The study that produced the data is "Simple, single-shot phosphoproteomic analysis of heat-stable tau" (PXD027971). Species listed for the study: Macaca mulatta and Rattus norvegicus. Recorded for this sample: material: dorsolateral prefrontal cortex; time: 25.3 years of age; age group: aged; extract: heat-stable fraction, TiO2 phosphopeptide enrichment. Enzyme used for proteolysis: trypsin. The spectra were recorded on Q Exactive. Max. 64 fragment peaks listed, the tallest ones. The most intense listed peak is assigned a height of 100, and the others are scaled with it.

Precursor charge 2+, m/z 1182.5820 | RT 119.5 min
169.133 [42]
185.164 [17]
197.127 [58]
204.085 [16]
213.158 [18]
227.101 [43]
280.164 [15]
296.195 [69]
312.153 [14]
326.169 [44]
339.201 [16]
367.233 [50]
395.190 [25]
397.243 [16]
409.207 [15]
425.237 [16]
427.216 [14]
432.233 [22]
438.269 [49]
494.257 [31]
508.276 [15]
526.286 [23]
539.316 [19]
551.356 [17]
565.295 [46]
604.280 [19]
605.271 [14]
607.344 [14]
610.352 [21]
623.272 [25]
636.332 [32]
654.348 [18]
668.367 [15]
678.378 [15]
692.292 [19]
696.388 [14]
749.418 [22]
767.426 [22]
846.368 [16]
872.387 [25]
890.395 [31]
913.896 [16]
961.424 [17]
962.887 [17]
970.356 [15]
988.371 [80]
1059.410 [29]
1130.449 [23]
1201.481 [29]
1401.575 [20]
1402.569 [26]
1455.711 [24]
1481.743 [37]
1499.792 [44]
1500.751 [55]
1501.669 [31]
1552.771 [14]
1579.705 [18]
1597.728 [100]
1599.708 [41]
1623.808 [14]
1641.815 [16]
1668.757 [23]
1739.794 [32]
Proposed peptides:
- LSEPVVAAPSLVAAAPTS(ph)PDHSPA | 80%
- LSEPVVAAPSLVAAAPTSPDHS(ph)PA | 10%
Localization is not certain.
Species: Macaca mulatta
Peaks accounted for under the best match: 296.195 PVV internal, 312.153 b3-18, 326.169 EPV internal, 339.201 VAAP internal, 367.233 PVVA internal, 397.243 PSLV internal, 409.207 b4-18, 425.237 EPVV internal, 427.216 b4, 438.269 PVVAA internal, 508.276 b5-18, 526.286 b5, 539.316 PSLVAA internal, 605.271 y6-18, 607.344 b6-18, 623.272 y6, 678.378 b7-18, 692.292 y7-98, 696.388 b7, 749.418 b8-18, 767.426 b8, 890.395 y9-98, 961.424 y10-98, 970.356 y9-18, 988.371 y9, 1059.410 y10, 1130.449 y11, 1201.481 y12, 1579.705 y16-18, 1597.728 y16, 1641.815 y18-98, 1668.757 y17, 1739.794 y18